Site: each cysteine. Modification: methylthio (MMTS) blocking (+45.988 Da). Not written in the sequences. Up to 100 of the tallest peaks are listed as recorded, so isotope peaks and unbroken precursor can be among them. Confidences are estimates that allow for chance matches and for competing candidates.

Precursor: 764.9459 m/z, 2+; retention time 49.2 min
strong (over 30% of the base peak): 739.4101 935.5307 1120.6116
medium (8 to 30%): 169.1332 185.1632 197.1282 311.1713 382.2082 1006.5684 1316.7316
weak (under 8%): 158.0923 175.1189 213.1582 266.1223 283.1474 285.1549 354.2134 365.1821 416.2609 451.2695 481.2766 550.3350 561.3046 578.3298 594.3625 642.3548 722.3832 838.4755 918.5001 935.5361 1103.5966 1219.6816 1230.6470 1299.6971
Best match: VIPVNAPVPPELQR
Certainty: near certain, 99%
Mods: none
Molecular formula: C70H117N19O19
Error: -0.0 ppm
Backbone bonds with an ion: 10 of 13
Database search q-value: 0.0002
Measured neutral mass: 1527.877 Da
Order not shown by the fragments: V1-I2, P10-E11, L12-Q13
Assigned peaks: 158.0923 is y1-NH3 | 169.1332 is internal PV-CO | 175.1189 is y1 | 185.1632 is a2 | 197.1282 is internal PV | 213.1582 is b2 | 285.1549 is internal VNA | 311.1713 is internal PVN | 382.2082 is internal PVNA | 416.2609 is y3 | 578.3298 is internal PVNAPV | 594.3625 is b6 | 642.3548 is y5 | 722.3832 is y6-NH3 | 739.4101 is y6 | 838.4755 is y7 | 918.5001 is y8-NH3 | 935.5307 is y8 | 1006.5684 is y9 | 1120.6116 is y10 | 1219.6816 is y11 | 1299.6971 is y12-NH3 | 1316.7316 is y12

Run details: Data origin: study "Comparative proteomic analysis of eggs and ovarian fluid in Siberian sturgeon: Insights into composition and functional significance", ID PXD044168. The sample was obtained from Acipenser baerii. Proteins were proteolysed with trypsin. Instrument of acquisition: Orbitrap Exploris 480.